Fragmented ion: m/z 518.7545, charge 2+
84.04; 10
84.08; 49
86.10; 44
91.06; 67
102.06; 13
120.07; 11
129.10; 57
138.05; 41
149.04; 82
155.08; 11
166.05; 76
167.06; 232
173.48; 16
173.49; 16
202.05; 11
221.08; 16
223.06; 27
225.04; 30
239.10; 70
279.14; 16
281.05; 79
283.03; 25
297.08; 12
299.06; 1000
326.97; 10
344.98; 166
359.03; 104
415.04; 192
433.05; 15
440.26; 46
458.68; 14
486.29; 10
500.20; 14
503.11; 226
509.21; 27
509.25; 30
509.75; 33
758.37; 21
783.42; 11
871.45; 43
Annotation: 166.05 is y1 +M(ox), 279.14 is y2 +L, 758.37 is b7, 871.45 is b8 +L, 509.75 is parent-H2O++, 84.04 is immonium E-H2O, 84.08 is immonium K-NH3, 86.10 is immonium L/I, 102.06 is immonium E
Ranked matches:
1. KLDETGNLM(ox) | highly likely, 90%
Theoretical neutral mass: 1035.4907 Da
Mass error: +3.6 ppm
Share of listed intensity explained: 10%
Bonds covered: 2 of 8
Protein: Spectrin alpha chain, non-erythrocytic 1 (SPTAN1, Q13813)

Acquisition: Material from Homo sapiens was analysed. Experimental condition: run type: fraction series; strain: SK-N-MC expressing HLA-A*02:01; material: cells; health: Ewing sarcoma; treatment: interferon gamma; dose: 100 IU/mL; time: 24 h; extract: HLA class I peptides (bb7.2 immunoprecipitation); fraction: 6. No protease step here; the peptides were measured undigested. Instrument: Orbitrap Fusion; fragmentation: HCD.